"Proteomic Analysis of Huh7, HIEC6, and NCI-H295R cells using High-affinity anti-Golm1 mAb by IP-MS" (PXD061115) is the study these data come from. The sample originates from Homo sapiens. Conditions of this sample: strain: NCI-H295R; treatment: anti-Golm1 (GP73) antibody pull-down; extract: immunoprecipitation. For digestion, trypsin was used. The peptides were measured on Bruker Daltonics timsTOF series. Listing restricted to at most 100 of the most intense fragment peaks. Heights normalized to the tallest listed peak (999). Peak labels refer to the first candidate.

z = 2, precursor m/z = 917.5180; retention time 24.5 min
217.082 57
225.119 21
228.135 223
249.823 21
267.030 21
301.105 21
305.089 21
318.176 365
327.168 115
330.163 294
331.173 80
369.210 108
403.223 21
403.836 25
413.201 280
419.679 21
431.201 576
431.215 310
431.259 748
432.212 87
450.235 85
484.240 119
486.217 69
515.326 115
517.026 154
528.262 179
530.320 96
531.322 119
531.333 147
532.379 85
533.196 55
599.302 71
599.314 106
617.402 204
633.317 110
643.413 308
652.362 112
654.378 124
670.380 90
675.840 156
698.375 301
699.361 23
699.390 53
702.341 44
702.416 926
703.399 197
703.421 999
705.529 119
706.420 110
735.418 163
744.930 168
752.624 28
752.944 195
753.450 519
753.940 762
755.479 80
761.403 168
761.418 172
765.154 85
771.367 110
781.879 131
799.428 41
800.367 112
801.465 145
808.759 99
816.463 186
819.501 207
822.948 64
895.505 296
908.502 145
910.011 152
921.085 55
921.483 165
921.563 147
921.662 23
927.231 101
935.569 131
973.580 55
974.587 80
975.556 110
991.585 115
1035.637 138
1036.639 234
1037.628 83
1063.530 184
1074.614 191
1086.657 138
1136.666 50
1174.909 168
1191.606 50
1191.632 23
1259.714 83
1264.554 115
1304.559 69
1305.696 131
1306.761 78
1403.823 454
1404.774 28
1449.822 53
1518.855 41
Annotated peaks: 318.18 is y3 +NGK, 431.26 is y4 +I, 530.32 is y5 +V, 643.41 is y6 +L, 1035.64 is y9 +TYK, 1136.67 is y10 +T, 1306.76 is y12 +AV, 1403.82 is y13 +P, 702.42 is y13^2, 752.94 is y14^2 +T, 217.08 is b2 +SE, 330.16 is b3 +L, 431.22 is b4 +T, 528.26 is b5 +P, 599.30 is b6 +A, 698.38 is b7 +V, 799.43 is b8 +T, 1063.53 is b10 +TY, 1191.63 is b11 +K, 413.20 is b4-H2O, 670.38 is a7, 908.50 is precursor-H2O^2, 369.21 is internal TPAV
Assignment: SELTPAVTTYKLVINGK
Probability: 0.99
Modified residues: none; Chemical formula: C83H140N20O26; Calculated monoisotopic mass: 1833.0248 Da; Explained intensity: 34%; Bond coverage: 12 of 16; Order not fixed by the main ion series: S1-E2, T9-Y10, N15-K17